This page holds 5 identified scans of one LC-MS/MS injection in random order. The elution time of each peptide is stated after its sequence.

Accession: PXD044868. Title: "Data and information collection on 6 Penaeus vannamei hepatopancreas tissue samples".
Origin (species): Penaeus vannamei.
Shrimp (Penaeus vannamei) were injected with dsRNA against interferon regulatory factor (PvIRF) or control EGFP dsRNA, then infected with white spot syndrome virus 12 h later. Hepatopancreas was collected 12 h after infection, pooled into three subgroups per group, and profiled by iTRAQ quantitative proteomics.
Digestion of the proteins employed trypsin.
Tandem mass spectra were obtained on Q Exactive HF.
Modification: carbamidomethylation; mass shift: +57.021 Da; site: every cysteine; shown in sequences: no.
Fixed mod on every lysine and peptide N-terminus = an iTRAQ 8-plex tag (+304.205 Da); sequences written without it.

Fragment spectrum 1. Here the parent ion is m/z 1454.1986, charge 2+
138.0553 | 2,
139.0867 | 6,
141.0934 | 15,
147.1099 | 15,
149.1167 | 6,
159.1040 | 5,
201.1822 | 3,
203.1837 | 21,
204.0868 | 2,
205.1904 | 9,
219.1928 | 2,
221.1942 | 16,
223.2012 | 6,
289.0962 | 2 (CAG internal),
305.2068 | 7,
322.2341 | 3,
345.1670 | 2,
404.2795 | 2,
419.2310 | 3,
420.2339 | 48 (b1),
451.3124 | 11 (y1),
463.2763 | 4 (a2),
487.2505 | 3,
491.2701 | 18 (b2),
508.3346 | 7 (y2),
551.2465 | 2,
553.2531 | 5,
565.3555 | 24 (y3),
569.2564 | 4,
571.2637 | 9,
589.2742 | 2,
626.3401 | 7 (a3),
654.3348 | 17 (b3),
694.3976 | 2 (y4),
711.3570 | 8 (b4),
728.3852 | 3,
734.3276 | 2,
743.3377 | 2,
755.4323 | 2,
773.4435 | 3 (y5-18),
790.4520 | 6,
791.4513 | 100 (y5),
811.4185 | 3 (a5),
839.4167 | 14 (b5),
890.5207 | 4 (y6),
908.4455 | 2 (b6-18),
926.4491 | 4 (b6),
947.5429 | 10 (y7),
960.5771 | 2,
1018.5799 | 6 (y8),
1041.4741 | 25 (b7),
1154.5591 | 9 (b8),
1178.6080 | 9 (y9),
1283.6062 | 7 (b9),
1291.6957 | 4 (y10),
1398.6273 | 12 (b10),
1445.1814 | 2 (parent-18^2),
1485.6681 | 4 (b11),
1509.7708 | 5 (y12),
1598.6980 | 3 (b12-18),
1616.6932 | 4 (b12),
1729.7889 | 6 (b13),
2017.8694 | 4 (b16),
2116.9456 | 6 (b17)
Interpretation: DAYGQSDIEDSMICAGVPEGGK (prob. 99%)
RT: 42.2 min

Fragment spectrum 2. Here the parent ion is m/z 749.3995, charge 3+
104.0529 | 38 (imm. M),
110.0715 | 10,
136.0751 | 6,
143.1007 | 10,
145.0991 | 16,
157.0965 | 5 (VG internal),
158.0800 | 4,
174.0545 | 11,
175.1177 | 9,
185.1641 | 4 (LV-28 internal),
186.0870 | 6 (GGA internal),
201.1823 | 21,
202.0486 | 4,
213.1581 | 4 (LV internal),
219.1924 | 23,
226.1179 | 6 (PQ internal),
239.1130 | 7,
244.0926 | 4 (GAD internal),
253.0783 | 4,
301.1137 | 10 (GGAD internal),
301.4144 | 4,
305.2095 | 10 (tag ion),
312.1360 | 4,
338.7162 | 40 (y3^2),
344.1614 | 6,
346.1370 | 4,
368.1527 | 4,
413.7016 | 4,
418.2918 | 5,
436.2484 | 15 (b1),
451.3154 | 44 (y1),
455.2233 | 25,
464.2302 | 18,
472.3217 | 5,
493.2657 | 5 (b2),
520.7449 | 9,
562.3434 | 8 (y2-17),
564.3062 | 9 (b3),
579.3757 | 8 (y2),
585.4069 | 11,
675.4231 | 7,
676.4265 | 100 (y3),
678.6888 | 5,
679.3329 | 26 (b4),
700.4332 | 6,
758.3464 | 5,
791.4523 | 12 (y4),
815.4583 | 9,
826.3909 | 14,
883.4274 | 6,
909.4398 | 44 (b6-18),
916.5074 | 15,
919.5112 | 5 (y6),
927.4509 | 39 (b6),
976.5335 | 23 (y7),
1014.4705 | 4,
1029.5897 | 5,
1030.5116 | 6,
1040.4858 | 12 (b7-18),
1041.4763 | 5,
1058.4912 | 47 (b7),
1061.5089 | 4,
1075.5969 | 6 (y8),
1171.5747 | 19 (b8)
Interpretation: MGADFTMLVGGADPQK (prob. 99%)
RT: 51.2 min

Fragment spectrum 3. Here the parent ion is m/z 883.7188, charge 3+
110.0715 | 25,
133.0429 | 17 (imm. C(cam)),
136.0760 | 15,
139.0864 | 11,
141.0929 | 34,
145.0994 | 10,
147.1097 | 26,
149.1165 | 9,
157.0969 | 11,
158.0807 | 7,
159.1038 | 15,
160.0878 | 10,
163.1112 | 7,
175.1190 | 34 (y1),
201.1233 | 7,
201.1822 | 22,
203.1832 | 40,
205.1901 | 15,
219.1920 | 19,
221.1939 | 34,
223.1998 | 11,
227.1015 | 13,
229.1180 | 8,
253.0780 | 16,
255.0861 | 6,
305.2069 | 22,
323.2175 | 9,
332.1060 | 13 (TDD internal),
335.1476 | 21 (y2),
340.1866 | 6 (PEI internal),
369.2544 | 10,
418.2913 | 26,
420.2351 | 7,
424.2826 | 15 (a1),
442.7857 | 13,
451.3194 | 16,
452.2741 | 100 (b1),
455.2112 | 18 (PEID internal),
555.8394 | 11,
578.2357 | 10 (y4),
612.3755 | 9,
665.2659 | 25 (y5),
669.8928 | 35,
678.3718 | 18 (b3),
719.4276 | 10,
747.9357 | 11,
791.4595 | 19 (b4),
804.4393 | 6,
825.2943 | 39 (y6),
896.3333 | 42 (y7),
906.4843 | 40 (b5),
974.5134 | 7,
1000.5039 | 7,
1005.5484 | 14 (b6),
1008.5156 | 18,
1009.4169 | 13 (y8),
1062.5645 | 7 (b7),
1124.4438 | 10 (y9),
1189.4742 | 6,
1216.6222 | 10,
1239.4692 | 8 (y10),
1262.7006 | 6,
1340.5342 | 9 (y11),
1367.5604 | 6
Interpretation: FPEIDVGSCTDDLACSNECR (prob. 99%)
RT: 45.0 min

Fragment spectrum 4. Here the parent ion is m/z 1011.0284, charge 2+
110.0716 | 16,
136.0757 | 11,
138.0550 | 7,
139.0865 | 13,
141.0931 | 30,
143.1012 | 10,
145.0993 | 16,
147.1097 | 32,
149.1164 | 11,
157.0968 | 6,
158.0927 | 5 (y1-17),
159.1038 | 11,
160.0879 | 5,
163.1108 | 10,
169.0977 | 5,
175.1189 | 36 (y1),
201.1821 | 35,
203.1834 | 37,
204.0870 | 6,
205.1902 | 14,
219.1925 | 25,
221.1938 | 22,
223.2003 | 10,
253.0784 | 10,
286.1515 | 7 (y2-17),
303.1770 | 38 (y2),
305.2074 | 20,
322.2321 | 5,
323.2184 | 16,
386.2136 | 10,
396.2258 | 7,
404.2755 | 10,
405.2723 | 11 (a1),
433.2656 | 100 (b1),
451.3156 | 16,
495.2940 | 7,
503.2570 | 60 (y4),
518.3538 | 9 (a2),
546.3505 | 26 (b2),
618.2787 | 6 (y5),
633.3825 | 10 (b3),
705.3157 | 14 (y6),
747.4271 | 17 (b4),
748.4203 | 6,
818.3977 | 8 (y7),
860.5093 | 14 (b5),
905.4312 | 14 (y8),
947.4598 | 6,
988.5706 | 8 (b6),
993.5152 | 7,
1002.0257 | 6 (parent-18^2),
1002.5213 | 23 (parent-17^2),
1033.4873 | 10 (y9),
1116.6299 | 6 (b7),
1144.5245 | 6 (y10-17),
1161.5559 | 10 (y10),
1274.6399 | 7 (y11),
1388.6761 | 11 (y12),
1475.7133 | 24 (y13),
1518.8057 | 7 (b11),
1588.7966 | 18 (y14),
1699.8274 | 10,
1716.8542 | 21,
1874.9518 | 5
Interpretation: QISNLQQSISDAEQR (prob. 99%)
RT: 40.6 min

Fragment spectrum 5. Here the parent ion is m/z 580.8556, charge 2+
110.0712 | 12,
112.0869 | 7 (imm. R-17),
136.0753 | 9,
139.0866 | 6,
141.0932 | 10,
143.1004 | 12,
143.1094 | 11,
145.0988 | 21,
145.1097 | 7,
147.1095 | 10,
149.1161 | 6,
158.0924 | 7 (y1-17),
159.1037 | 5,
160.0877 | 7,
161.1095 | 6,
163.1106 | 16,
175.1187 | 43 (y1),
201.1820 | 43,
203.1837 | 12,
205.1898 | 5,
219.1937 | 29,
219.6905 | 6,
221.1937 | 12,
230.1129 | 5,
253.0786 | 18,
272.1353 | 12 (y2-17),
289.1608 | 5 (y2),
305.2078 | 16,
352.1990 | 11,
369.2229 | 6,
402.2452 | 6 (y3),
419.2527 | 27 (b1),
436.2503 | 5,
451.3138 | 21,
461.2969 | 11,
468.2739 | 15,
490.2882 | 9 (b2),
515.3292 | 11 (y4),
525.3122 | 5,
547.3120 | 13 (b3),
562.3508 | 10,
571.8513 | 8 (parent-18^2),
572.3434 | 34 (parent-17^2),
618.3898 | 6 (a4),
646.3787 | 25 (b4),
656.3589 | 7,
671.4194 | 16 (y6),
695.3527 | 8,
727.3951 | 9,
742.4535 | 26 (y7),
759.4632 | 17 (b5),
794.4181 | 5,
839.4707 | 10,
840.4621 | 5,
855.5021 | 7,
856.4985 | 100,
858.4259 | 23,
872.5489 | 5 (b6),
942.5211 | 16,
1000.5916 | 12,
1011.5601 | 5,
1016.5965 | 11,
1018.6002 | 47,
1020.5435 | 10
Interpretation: NAGVLLNR (prob. 99%)
Apparently also in the isolation window: MAMGVPPR, 2+, precursor 581.82. Ions: y3 369.22, y5 525.31, b4 695.35, b5 794.42
RT: 30.5 min